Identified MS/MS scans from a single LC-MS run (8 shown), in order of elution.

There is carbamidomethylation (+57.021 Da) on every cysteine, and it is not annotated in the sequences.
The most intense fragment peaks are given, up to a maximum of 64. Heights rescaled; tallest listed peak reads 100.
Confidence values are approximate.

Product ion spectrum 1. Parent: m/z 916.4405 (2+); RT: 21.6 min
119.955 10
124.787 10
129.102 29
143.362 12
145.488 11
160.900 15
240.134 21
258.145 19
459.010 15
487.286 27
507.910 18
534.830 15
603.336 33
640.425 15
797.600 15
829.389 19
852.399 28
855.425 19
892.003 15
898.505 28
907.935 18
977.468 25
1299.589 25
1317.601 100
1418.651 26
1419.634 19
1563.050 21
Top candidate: KEGVTPQDVCDRYHK [very likely, 90%]
PTMs: only the fixed ones
Chemical formula: C77H122N24O26S
Bonds covered: 6 of 14
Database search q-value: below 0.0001
Annotation: 1317.601 is y10 | 603.336 is y4 | 129.102 is y1-H2O | 852.399 is y14(2+) | 1418.651 is y11 | 1299.589 is y10-H2O | 977.468 is y7 | 240.134 is b2-H2O | 855.425 is b8 | 258.145 is b2 | 907.935 is p-NH3(2+)

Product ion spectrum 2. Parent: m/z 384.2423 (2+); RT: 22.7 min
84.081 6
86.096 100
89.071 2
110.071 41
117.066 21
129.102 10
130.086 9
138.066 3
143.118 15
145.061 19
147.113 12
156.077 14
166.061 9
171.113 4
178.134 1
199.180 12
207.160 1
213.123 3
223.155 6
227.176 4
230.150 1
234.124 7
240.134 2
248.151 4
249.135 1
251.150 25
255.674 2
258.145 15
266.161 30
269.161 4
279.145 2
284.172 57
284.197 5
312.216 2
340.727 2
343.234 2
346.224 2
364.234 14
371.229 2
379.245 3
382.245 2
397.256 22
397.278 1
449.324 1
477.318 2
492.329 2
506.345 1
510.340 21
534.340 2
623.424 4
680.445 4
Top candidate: SGLIIHK [near certain, 99%]
PTMs: none
Chemical formula: C35H62N10O9
Bonds covered: 6 of 6
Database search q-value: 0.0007
Annotation: 86.096 is imm L/I | 284.172 is y2 | 110.071 is imm H | 266.161 is y2-H2O | 251.150 is internal IH | 397.256 is y3 | 117.066 is a2 | 510.340 is y4 | 145.061 is b2 | 143.118 is internal GL-CO | 258.145 is b3 | 364.234 is internal IIH | 147.113 is y1 | 199.180 is internal LI-CO | 129.102 is y1-H2O | 130.086 is y1-NH3 | 84.081 is imm K-NH3 | 223.155 is internal IH-CO | 284.197 is internal GLI | 227.176 is internal LI | 623.424 is y5 | 680.445 is y6 | 171.113 is internal GL | 379.245 is y3-H2O | 340.727 is y6(2+) | 371.229 is b4 | 312.216 is y5(2+) | 240.134 is b3-H2O | 255.674 is y4(2+) | 477.318 is internal LIIH | 492.329 is y4-H2O | 343.234 is a4 | 230.150 is a3 | 397.278 is internal GLII

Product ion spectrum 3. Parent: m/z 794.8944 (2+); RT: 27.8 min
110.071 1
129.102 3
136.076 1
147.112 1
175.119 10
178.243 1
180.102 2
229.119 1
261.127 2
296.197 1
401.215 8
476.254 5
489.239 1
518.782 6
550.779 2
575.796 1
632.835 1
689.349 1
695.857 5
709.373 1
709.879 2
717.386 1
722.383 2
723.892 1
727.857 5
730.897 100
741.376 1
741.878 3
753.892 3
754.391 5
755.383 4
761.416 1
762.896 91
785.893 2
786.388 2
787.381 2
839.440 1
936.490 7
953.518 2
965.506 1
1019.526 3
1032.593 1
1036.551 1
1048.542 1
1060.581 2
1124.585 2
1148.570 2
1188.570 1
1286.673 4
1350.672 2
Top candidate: LM[Oxidation]VEM[Oxidation]PGIREPER [very likely, 90%]
PTMs: oxidation on M2 and oxidation on M5
Chemical formula: C66H113N19O22S2
Bonds covered: 5 of 12
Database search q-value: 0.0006
Annotation: 762.896 is p-CH4SO(2+) | 175.119 is y1 | 401.215 is y3 | 936.490 is y8-NH3 | 518.782 is y9-CH4SO(2+) | 550.779 is y9(2+) | 261.127 is b2 | 1350.672 is b12-CH4SO | 1124.585 is b10-CH4SO | 786.388 is p-NH3(2+) | 785.893 is p-H2O(2+) | 953.518 is y8 | 839.440 is y7-NH3 | 1188.570 is b10 | 296.197 is b3-CH4SO | 1036.551 is y9-CH4SO | 489.239 is b4

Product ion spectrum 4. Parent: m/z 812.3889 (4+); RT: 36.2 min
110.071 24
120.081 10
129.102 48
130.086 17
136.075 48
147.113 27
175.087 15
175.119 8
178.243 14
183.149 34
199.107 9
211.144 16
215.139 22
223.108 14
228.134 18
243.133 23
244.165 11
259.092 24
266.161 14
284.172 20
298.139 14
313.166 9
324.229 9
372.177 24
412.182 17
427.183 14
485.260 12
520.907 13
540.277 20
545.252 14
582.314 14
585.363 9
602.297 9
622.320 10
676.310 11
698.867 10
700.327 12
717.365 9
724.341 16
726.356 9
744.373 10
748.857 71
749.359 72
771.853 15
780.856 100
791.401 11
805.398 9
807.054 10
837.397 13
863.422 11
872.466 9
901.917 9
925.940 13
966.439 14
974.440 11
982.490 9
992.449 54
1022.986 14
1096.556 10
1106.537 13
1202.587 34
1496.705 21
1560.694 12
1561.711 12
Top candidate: YSWKPEGGSPIIEEIPAEEM[Oxidation]DKAM[Oxidation]ELHK [very likely, 90%]
PTMs: oxidation on M20 and oxidation on M24
Chemical formula: C143H220N34O48S2
Bonds covered: 11 of 27
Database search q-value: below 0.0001
Annotation: 780.856 is y13(2+) | 749.359 is y13-CH4SO(2+) iso1 | 748.857 is y13-CH4SO(2+) | 992.449 is b9 | 129.102 is y1-H2O | 136.075 is imm Y | 1202.587 is b11 | 147.113 is y1 | 372.177 is internal IEE | 110.071 is imm H | 1496.705 is y13-CH4SO | 284.172 is y2 | 130.086 is y1-NH3 | 771.853 is y13-H2O(2+) | 298.139 is internal PAE | 966.439 is y16(2+) | 1022.986 is y17(2+) | 223.108 is a2 | 427.183 is internal PAEE | 582.314 is internal PIIEE | 545.252 is b10(2+) | 266.161 is y2-H2O | 520.907 is y13(3+) | 837.397 is y14(2+) | 485.260 is internal IIEE | 1560.694 is y13 | 974.440 is b9-H2O | 744.373 is y6 | 805.398 is y14-CH4SO(2+) | 726.356 is y6-H2O | 901.917 is y15(2+) | 872.466 is y7 | 324.229 is internal PII

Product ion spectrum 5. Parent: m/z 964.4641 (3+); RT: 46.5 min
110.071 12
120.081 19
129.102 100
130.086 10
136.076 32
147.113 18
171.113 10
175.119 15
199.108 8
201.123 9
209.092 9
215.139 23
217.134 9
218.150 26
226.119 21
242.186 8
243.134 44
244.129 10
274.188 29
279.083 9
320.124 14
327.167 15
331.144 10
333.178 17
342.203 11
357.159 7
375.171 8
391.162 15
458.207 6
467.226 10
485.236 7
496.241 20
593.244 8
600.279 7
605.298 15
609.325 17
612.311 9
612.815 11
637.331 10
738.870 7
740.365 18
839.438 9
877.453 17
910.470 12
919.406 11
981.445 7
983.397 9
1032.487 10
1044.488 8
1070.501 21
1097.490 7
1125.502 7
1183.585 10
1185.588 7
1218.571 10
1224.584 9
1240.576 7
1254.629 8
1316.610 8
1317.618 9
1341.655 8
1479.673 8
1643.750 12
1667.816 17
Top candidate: DKMM[Oxidation]AAGFDIKPTQSAICAVMLYDAK [very likely, 95%]; or DKM[Oxidation]MAAGFDIKPTQSAICAVMLYDAK [long shot, 5%]
PTMs: oxidation on M4
Chemical formula: C125H203N31O39S4
Bonds covered: 18 of 25
Annotation under the best match: 129.102 is y1-H2O | 136.076 is imm Y | 218.150 is y2 | 226.119 is b2-H2O | 1070.501 is y9 | 496.241 is y4 | 120.081 is imm F | 740.365 is y6 | 147.113 is y1 | 333.178 is y3 | 609.325 is y5 | 1667.816 is y15 | 327.167 is internal PTQ | 391.162 is internal AGFD | 320.124 is internal GFD | 910.470 is y8 | 1183.585 is y10 | 244.129 is b2 | 1032.487 is b10-CH4SO | 331.144 is internal CAV | 130.086 is y1-NH3 | 983.397 is b9 | 839.438 is y7 | 201.123 is y2-NH3 | 1224.584 is b11 | 375.171 is b3 | 1341.655 is y12 | 593.244 is b5 | 1254.629 is y11 | 485.236 is internal PTQSA | 1185.588 is y22(2+) | 357.159 is b3-H2O | 600.279 is b6-CH4SO | 458.207 is b4-CH4SO

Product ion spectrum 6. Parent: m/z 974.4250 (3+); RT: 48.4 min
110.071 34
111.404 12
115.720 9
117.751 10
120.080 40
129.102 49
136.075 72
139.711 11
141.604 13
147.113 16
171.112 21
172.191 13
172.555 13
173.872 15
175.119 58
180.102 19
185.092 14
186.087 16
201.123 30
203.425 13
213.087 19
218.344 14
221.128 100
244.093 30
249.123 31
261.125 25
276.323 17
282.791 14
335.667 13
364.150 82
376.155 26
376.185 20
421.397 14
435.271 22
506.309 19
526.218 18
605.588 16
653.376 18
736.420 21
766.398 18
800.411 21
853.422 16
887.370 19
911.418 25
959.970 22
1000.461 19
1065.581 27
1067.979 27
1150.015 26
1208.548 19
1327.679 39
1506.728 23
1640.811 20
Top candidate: TFDLM[Oxidation]YANEANEDFDSNKM[Oxidation]FAFLR [very likely, 90%]
PTMs: oxidation on M5 and oxidation on M19
Chemical formula: C129H185N31O43S2
Bonds covered: 8 of 23
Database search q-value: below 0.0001
Annotation: 221.128 is a2 | 364.150 is b3 | 136.075 is imm Y | 175.119 is y1 | 120.080 is imm F | 1327.679 is y11-CH4SO | 249.123 is b2 | 1067.979 is y18(2+) | 1065.581 is y9-CH4SO | 376.155 is internal DLM[Oxidation] | 435.271 is y3 | 800.411 is y6 | 376.185 is internal FDL | 506.309 is y4 | 653.376 is y5

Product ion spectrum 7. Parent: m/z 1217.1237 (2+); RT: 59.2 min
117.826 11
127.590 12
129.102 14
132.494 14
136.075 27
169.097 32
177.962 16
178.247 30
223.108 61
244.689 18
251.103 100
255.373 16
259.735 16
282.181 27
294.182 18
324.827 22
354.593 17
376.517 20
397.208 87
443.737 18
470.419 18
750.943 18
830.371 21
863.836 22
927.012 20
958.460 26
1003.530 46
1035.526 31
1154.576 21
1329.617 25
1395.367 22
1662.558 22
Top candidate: SYIPALDTLLQM[Oxidation]IKDSNGYFK [very likely, 90%]
PTMs: oxidation on M12
Chemical formula: C111H173N25O34S
Bonds covered: 5 of 20
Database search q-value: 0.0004
Annotation: 251.103 is b2 | 397.208 is internal PALD | 223.108 is a2 | 1003.530 is y18-CH4SO(2+) | 1035.526 is y18(2+) | 136.075 is imm Y | 282.181 is internal IPA | 958.460 is y8 | 1329.617 is y11-NH3 | 830.371 is y7 | 294.182 is y2 | 129.102 is y1-H2O

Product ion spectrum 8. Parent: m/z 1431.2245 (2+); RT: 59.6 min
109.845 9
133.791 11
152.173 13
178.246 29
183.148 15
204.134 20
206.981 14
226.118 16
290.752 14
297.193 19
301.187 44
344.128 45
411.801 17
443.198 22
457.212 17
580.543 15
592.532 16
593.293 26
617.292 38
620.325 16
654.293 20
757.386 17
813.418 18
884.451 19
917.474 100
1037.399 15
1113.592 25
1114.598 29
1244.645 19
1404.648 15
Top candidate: VPMDINTIVGTYDVVMPVPGAVYEPGK [very likely, 90%]
PTMs: none
Chemical formula: C130H205N29O39S2
Bonds covered: 8 of 26
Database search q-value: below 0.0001
Annotation: 917.474 is y9 | 344.128 is internal PMD | 301.187 is y3 | 617.292 is internal PGAVYE | 1114.598 is y11 iso1 | 593.293 is y5 | 1113.592 is y11 | 443.198 is b4 | 204.134 is y2 | 1244.645 is y12 | 884.451 is b8 | 457.212 is internal PMDI | 226.118 is internal PGA

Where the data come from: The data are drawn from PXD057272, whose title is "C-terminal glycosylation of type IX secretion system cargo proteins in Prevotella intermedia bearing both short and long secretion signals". Species of origin: Prevotella intermedia ATCC 25611 = DSM 20706. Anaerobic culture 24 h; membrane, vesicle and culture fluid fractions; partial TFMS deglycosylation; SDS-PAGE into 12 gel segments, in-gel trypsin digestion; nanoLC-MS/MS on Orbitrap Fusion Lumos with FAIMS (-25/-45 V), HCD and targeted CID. Conditions of this sample: strain: ATCC 25611; medium: brain-heart infusion and tryptic soy broth with hemin, vitamin K and cysteine; time: 24 h growth. Proteolysis: trypsin. Instrument = Orbitrap Fusion Lumos.